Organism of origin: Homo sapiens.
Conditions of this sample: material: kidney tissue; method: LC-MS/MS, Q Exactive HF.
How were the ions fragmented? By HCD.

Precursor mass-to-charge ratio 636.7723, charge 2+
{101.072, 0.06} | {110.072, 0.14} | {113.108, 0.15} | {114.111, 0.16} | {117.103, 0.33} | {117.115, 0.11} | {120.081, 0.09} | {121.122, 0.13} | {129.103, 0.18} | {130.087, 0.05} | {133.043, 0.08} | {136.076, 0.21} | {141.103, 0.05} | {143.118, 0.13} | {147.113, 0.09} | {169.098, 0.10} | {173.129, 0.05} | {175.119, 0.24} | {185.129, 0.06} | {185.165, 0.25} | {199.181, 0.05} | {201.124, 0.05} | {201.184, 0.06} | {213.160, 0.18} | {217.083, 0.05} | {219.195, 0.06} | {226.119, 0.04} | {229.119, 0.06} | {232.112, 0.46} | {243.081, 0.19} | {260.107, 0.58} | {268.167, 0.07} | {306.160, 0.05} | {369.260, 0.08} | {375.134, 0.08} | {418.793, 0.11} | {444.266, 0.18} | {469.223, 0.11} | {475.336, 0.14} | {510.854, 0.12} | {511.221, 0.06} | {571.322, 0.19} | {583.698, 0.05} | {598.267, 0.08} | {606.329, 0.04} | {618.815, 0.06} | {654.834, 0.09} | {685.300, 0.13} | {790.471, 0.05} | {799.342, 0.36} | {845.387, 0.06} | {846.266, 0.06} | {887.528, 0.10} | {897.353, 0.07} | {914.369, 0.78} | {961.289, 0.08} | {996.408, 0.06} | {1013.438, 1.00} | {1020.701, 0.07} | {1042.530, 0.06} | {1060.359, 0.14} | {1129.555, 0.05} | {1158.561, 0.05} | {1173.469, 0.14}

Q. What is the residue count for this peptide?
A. Residue count: 10.

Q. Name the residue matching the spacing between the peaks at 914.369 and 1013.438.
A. Difference 99.069, in line with valine (V) (residue mass 99.068).

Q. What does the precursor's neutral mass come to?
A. 1271.530 Da, obtained as 2 × (m/z − 1.00728).

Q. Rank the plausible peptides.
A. VC(+57.02)VDNSEYMR
Probability correct: 99%
Competing matches: none in contention

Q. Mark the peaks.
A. 1013.438 y8; 914.369 y7; 260.107 b2; 232.112 a2; 799.342 y6; 175.119 y1; 136.076 immonium Y; 1173.469 y9; 685.300 y5; 469.223 y3; 375.134 int C(+57.02)VD; 133.043 immonium C(cam); 598.267 y4; 996.408 y8-NH3; 306.160 y2; 217.083 int SE

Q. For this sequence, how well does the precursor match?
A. The computed m/z is 636.7710; the error is therefore +2.0 ppm.